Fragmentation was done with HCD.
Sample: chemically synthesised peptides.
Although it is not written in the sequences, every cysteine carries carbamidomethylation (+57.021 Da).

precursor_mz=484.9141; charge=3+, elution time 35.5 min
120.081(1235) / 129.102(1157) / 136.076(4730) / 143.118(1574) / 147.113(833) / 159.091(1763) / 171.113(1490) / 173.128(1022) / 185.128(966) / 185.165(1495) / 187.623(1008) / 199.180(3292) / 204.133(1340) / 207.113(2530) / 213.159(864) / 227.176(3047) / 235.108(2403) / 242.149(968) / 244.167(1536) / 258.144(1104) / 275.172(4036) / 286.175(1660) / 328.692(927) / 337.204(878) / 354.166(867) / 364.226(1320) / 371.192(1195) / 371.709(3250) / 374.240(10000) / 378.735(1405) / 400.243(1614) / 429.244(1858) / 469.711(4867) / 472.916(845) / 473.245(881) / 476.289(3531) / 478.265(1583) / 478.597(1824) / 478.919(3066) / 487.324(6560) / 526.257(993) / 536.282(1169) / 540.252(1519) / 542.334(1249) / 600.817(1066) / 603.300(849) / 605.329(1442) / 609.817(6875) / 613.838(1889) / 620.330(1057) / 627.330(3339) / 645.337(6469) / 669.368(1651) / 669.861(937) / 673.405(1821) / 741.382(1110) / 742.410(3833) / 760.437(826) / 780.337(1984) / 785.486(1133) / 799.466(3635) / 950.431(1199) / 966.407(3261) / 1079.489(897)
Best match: YAFHSSSWLVAGK (near certain, 99%)
Modifications: none; Formula: C69H97N17O18; Monoisotopic mass: 1451.7197 Da; Error: +0.5 ppm; Share of listed intensity explained: 54%; Backbone bonds with an ion: 10 of 12; Neutral mass: 1451.720 Da; Stretches of unproven order: H4-S6
Fragment matches:
120.08	imm. F
129.10	y1-H2O
136.08	imm. Y
143.12	internal VA-CO
147.11	y1
159.09	imm. W
171.11	internal VA
185.17	internal LV-CO
187.62	y4^2+
204.13	y2
207.11	a2
213.16	internal LV
235.11	b2
244.17	y5^2+
258.14	y3-NH3
275.17	y3
328.69	y6-NH3^2+
337.20	y6^2+
374.24	y4
487.32	y5
536.28	y10^2+
540.25	b9^2+
600.82	y11-H2O^2+
609.82	y11^2+
645.34	y12^2+
673.41	y6
760.44	y7
780.34	b7
966.41	b8
1079.49	b9